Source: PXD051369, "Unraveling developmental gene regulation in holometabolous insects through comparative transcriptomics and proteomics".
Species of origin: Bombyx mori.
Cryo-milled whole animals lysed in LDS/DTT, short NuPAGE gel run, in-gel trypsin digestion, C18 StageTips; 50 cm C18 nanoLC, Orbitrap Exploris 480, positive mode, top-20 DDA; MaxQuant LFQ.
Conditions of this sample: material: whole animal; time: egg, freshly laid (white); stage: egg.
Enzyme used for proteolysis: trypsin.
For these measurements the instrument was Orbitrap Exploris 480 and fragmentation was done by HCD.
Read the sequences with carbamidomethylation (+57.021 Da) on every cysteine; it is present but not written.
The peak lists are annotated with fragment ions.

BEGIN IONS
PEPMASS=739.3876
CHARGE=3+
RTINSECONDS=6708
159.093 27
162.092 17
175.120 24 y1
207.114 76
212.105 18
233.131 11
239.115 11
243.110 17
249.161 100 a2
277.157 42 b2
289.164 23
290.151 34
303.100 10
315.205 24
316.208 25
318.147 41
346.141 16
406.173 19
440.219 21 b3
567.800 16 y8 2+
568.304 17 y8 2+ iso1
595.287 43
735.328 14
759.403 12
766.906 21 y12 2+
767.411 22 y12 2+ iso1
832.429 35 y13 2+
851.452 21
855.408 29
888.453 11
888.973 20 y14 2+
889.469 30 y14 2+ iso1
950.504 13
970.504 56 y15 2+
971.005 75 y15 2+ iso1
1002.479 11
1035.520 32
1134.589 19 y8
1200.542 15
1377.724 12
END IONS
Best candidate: YIYLMGLLDRNEHLFYR, probability 0.90
Precursor error: +7.3 ppm | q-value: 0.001 | Protein match: Malic enzyme (100101182, A0A8R2GBT1) | Residues: 146-162 | Order not shown by the fragments: Y1-I2, G6-D9, R10-Y16